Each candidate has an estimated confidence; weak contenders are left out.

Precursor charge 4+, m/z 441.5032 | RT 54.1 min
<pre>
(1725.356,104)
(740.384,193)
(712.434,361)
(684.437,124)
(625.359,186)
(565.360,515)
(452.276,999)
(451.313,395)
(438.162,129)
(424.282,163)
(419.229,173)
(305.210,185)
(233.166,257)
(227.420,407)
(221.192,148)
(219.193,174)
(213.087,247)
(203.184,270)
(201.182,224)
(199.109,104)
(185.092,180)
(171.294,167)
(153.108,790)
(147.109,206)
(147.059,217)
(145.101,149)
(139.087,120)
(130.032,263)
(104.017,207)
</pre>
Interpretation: [iTRAQ8plex]-FLFLTPDC[Propionamide]K[iTRAQ8plex]
Probability correct: 0.90
Mods: an iTRAQ 8-plex tag on the N-terminus, propionamide on C8 and an iTRAQ 8-plex tag on K9 | Elemental formula: C69[13C]14H131N17[15N]2O20S | Monoisotopic mass: 1761.9949 Da | Explained intensity: 41% | Precursor neutral mass: 1761.984 Da | Order taken from the database: L4-P6
What each peak is:
m/z 305.21: intact tag
m/z 424.28: a1
m/z 451.31: y1
m/z 452.28: b1
m/z 565.36: b2
m/z 625.36: y2
m/z 684.44: a3
m/z 712.43: b3
m/z 740.38: y3

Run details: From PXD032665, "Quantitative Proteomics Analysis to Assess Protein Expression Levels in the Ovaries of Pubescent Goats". The specimen is from Capra hircus. The proteins underwent trypsin digestion. Source instrument: Q Exactive HF.